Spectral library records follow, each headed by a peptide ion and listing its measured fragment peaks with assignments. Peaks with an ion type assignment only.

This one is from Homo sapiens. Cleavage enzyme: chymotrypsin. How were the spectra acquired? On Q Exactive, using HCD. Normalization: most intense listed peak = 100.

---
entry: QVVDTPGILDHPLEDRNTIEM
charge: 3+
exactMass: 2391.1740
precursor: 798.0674
mzs: [200.139,210.124,211.107,215.103,217.082,228.134,261.090,309.191,310.175,316.150,424.218,425.203,496.277,526.252,677.825,763.371,791.887,792.061,876.933,878.406,925.459,975.983,1007.446,1020.536,1024.491,1033.498,1083.031,1217.582,1354.641,1469.673,1582.746]
intensities: [72,26,8,16,16,38,12,11,10,10,14,9,17,16,10,13,8,48,12,10,100,34,9,15,9,26,40,73,22,12,8]
label: ["a2","b2-H2O","b2-NH3","internal VD","internal DT","b2","y2-H2O","b3-H2O","b3-NH3","internal VDT","b4-H2O","b4-NH3","internal PGILD","b5-NH3","y11²⁺","y6","y13²⁺","p-H2O³⁺","y15²⁺","y7","y16²⁺","y17²⁺","y8","b10-H2O","y18-H2O²⁺","y18²⁺","y19²⁺","y10","y11","y12","y13"]
Estimated probability: 99%

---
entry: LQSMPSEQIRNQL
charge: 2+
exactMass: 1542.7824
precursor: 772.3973
mzs: [214.156,216.097,225.123,242.150,311.171,329.182,442.211,530.305,542.791,608.311,643.394,706.853,900.490,987.521,1066.561,1067.552,1084.574,1215.616,1285.623,1302.647]
intensities: [2,3,10,35,24,35,6,10,14,3,4,2,3,8,2,6,100,10,2,48]
label: ["a2","internal QS","b2-NH3","b2","b3-H2O","b3","b4-H2O","y4","y9²⁺","y10²⁺","y5","b12²⁺","y7","y8","y9-H2O","y9-NH3","y9","y10","y11-NH3","y11"]
Estimated probability: 99%

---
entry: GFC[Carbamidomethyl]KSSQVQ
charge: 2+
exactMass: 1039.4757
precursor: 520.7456
mzs: [120.081,129.066,130.050,133.043,147.076,177.102,205.097,216.098,229.118,246.145,289.133,303.130,365.128,402.199,493.223,580.252,676.364,777.331,778.321,795.344,819.371,836.391,876.398,877.397,894.411]
intensities: [21,3,54,19,100,46,15,10,3,25,13,6,11,7,3,6,9,5,4,23,4,15,3,3,7]
label: ["immonium F","y1-H2O","y1-NH3","immonium C(cam)","y1","a2","b2","internal SQ","y2-NH3","y2","internal C[Carbamidomethyl]K","internal SSQ","b3","internal SSQV","b4","b5","y6","b7-H2O","b7-NH3","b7","y7-NH3","y7","b8-H2O","b8-H2O iso1","b8"]
Estimated probability: 99%

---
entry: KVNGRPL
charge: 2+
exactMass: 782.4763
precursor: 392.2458
mzs: [132.102,191.117,200.176,210.160,211.144,228.170,229.154,328.172,383.732,427.242,442.279,538.310,539.295,556.320,638.364,655.388]
intensities: [4,3,2,4,5,4,11,8,21,7,9,2,6,100,3,81]
label: ["y1","b4-H2O²⁺","a2","b2-H2O","b2-NH3","b2","y2","internal NGR","p-NH3²⁺","internal VNGR","y4","b5-NH3","y5-NH3","y5","y6-NH3","y6"]
Estimated probability: 95%